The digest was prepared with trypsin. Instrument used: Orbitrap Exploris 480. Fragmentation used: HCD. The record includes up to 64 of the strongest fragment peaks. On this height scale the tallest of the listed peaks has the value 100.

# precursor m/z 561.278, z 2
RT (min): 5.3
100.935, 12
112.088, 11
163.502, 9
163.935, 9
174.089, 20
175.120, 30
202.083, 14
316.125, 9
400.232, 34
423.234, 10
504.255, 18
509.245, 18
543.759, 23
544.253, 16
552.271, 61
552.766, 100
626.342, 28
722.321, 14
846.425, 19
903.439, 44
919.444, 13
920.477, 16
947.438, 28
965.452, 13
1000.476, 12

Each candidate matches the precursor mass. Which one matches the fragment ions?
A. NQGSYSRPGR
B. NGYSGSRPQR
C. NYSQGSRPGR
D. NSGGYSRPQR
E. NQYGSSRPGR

Choose D, NSGGYSRPQR. b and y ions matched: 3 for A, 5 for B, 3 for C, 8 for D and 3 for E.

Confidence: near certain
Fragment annotation:
m/z 175.120: y1
m/z 400.232: y3
m/z 920.477: y8
m/z 504.255: y9^2+
m/z 202.083: b2
m/z 316.125: b4
m/z 722.321: b7
m/z 947.438: b9
m/z 626.342: y5-17
m/z 846.425: y7-17
m/z 903.439: y8-17
m/z 174.089: a2
m/z 919.444: a9
m/z 552.271: precursor-18^2+
m/z 552.766: precursor-17^2+
m/z 112.088: immonium R-17